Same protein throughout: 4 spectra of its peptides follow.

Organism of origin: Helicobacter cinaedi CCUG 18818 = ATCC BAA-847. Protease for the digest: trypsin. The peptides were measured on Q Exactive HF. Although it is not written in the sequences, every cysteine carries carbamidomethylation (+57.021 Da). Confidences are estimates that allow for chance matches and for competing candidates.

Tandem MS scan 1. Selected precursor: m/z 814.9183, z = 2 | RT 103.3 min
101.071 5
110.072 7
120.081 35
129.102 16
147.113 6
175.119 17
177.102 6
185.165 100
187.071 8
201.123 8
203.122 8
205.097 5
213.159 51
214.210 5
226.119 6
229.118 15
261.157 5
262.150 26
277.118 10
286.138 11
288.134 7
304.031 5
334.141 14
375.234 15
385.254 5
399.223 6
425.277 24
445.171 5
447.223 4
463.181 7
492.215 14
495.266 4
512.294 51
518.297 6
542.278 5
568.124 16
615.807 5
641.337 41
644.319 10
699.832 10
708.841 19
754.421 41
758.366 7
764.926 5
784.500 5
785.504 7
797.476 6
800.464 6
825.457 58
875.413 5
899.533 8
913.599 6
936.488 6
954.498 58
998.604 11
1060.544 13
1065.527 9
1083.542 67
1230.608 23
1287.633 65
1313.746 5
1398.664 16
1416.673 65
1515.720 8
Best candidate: IVEGFEEALEHISR
How sure: high, 99%
Fragment annotation:
mz,ion
185.165,a2+
1083.542,y9+
1416.673,y12+
1287.633,y11+
954.498,y8+
825.457,y7+
512.294,y4+
213.159,b2+
641.337,y5+
754.421,y6+
120.081,immonium F
262.150,y2+
1230.608,y10+
708.841,y12++
175.119,y1+
1398.664,y12-H2O+
375.234,y3+
229.118,int. VE
334.141,int. EGF
286.138,int. VEG
277.118,int. FE
699.832,y12-H2O++
644.319,y11++
1065.527,y9-H2O+
201.123,int. IS
187.071,int. EG
110.072,immonium H
463.181,int. EGFE
936.488,y8-H2O+
177.102,int. GF-CO
399.223,b4+
205.097,int. GF
875.413,b8+
615.807,y10++
542.278,y9++
495.266,y4-NH3+

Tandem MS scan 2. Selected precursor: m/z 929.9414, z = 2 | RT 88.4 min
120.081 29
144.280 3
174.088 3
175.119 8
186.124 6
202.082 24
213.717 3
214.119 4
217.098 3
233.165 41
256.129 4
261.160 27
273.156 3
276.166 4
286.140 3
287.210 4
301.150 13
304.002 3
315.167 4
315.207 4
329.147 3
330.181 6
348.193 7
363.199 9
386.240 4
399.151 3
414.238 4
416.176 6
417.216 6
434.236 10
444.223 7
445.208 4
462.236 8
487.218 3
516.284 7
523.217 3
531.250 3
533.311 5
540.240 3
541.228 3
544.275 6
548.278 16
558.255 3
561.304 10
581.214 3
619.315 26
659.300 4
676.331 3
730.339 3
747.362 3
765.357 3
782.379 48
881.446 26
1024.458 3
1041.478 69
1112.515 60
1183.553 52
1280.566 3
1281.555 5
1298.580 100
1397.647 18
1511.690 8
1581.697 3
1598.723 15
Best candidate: FLSNVDAACVYANASTR
How sure: high, 99%
Fragment annotation:
mz,ion
1298.580,y12+
1041.478,y9+
1112.515,y10+
1183.553,y11+
782.379,y7+
233.165,a2+
120.081,immonium F
261.160,b2+
881.446,y8+
619.315,y6+
202.082,int. SN
1397.647,y13+
548.278,y5+
1598.723,y15+
301.150,int. SNV
561.304,b5+
434.236,y4+
363.199,y3+
1511.690,y14+
175.119,y1+
462.236,b4+
348.193,b3+
444.223,b4-H2O+
544.275,b5-NH3+
330.181,b3-H2O+
186.124,int. NV-CO
416.176,int. SNVD
533.311,a5+
1281.555,y12-NH3+
445.208,b4-NH3+
414.238,int. LSNV
276.166,y2+
214.119,int. NV
315.167,int. LSN
659.300,b6-NH3+
1024.458,y9-NH3+
531.250,y5-NH3+
765.357,y7-NH3+
730.339,b7-NH3+
329.147,int. NVD
1280.566,y12-H2O+
174.088,int. SN-CO
1581.697,y15-NH3+
676.331,b6+
747.362,b7+
286.140,int. VDA

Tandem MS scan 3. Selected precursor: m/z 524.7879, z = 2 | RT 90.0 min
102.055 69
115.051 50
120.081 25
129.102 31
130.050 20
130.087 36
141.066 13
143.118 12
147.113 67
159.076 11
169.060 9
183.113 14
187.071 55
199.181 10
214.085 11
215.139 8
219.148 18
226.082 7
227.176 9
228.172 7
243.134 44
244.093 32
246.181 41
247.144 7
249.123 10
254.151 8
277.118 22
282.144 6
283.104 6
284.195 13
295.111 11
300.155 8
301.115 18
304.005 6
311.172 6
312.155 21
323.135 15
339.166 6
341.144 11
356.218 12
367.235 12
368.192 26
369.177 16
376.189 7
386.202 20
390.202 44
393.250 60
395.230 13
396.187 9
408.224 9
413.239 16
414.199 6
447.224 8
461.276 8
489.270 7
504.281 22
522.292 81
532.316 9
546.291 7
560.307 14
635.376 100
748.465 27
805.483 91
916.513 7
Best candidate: GGEGLIEFVK
How sure: high, 99%
Fragment annotation:
mz,ion
635.376,y5+
805.483,y7+
522.292,y4+
102.055,immonium E
147.113,y1+
393.250,y3+
187.071,int. GE
115.051,b2+
243.134,int. IE
390.202,int. IEF
246.181,y2+
130.087,y1-NH3+
244.093,b3+
129.102,y1-H2O+
748.465,y6+
120.081,immonium F
277.118,int. EF
504.281,y4-H2O+
386.202,a5+
301.115,b4+
219.148,int. FV-CO
413.239,int. EGLI
284.195,int. GLI
356.218,int. LIE
159.076,int. GE-CO
199.181,int. LI-CO
249.123,int. EF-CO
396.187,b5-H2O+
169.060,int. GE-H2O
227.176,int. LI
215.139,int. IE-CO
300.155,int. EGL
228.172,y2-H2O+
916.513,y8-H2O+
247.144,int. FV
489.270,int. IEFV
226.082,b3-H2O+
376.189,int. EFV
283.104,b4-H2O+
282.144,int. EGL-H2O
414.199,b5+

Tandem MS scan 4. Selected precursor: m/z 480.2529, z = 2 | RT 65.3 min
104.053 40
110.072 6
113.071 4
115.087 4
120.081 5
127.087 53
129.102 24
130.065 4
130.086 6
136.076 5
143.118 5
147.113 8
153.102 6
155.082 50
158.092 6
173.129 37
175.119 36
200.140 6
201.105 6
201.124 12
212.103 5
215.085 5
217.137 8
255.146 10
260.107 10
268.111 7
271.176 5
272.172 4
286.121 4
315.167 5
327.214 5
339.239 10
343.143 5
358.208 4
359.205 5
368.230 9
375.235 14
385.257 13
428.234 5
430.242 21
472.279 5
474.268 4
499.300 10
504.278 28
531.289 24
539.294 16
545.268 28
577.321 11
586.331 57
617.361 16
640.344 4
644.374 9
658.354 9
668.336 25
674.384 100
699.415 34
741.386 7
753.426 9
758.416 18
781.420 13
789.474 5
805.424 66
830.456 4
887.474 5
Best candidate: GPMGIESLR
How sure: high, 99%
Fragment annotation:
mz,ion
674.384,y6+
805.424,y7+
127.087,a2+
155.082,b2+
104.053,immonium M
175.119,y1+
504.278,y4+
617.361,y5+
375.235,y3+
268.111,b3-H2O+
158.092,y1-NH3+
343.143,b4+
271.176,y2-NH3+
286.121,b3+
358.208,y3-NH3+
Apparently also in the isolation window: SLNLGGIER/2 at m/z 479.77, with b2+ 201.124, b3+ 315.167, y4+ 474.268, y5+ 531.289, y6+ 644.374, y7+ 758.416

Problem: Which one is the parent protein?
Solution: Gamma-glutamyl phosphate reductase (proA, A0AAI8QHW0).

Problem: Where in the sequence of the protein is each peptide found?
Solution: GGEGLIEFVK (201-210), IVEGFEEALEHISR (318-331), FLSNVDAACVYANASTR (351-367), GPMGIESLR (391-399).

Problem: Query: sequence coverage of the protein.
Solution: 50 of 413 amino acid residues (12%).